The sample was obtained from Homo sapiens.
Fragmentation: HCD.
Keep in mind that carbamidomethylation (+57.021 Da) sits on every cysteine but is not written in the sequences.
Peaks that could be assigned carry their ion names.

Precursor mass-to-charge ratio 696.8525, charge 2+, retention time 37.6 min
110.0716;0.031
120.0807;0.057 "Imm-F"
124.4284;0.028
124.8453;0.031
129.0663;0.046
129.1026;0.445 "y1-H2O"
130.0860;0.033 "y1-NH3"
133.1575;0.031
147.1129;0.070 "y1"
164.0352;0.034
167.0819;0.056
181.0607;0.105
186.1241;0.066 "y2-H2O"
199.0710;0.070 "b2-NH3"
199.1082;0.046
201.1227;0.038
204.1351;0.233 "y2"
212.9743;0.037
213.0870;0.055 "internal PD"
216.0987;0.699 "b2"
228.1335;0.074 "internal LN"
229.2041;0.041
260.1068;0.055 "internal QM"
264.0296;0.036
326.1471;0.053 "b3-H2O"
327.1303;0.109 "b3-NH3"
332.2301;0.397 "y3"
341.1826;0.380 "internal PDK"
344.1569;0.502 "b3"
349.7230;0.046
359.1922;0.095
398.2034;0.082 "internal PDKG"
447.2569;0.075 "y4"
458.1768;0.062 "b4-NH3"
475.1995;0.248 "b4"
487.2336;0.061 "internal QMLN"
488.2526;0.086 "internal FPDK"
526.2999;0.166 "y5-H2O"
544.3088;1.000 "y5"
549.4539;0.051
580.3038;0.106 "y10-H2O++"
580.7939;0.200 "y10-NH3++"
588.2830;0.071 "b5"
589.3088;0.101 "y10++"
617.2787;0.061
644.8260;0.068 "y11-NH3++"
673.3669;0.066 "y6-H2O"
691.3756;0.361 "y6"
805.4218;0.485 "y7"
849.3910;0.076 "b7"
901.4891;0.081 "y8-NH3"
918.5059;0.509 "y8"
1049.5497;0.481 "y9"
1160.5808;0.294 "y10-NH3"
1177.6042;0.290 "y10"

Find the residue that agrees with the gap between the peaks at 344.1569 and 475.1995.
Gap of 131.0426 observed, consistent with residue mass 131.0405 for methionine (M).

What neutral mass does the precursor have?
Multiplying (m/z − 1.00728) by 2 gives a neutral mass of 1391.690 Da.

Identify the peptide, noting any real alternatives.
SQQMLNFPDKGK
ID confidence: 99%